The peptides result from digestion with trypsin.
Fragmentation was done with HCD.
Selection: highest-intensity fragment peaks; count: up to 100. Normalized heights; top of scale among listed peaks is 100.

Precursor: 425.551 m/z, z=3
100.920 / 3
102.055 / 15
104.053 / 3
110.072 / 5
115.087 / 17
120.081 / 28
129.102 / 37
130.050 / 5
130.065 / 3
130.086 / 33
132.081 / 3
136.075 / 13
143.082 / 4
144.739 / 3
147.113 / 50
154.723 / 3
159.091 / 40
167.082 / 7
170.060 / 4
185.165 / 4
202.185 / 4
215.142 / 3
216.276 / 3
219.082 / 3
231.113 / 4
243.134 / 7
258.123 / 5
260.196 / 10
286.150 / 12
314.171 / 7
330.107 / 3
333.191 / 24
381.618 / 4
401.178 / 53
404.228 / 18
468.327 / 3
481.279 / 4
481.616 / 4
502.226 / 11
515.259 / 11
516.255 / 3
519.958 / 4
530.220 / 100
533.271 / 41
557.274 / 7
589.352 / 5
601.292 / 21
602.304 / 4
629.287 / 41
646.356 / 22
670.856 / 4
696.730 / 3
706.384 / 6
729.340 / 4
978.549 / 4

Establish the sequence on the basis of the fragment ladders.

With m/z 425.551 and charge 3+, the precursor has a neutral mass of 1273.631 Da.

y ladder as read from the C-terminus, with water plus a proton (19.018) as the base:
y1 147.113: +128.095 = K
y2 333.191: +186.078 = W
y3 404.228: +71.037 = A
y4 533.271: +129.043 = E
y5 646.356: +113.085 = L/I
Gap from the last y ion to MH+: 628.28 = an unresolved gap

The b series is read from the N-terminus and starts from a proton (1.007):
b2 286.150: +285.143 = a mass that would fit E + R, or V + W
b3 401.178: +115.028 = possibly D
b4 530.220: +129.042 = E
b5 629.287: +99.067 = V

These steps get as far as <285.143><115.028>EVLEAWK, leaving the gaps open. L stands for leucine or isoleucine, which have the same mass.

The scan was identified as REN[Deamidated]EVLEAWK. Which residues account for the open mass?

285.143 = RE (calculated 285.144)
115.028 = N[Deamidated] (calculated 115.027)
The whole peptide comes to 1273.630 Da, against 1273.631 measured.

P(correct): 0.99
Annotated peaks:
530.220 b4
401.178 b3
147.113 y1
629.287 b5
533.271 y4
159.091 Imm-W
129.102 y1-H2O
130.086 y1-NH3
333.191 y2
646.356 y5
601.292 a5
404.228 y3
102.055 Imm-E
286.150 b2
502.226 a4
515.259 y4-H2O
243.134 internal-LE
314.171 internal-LEA
258.123 internal-AW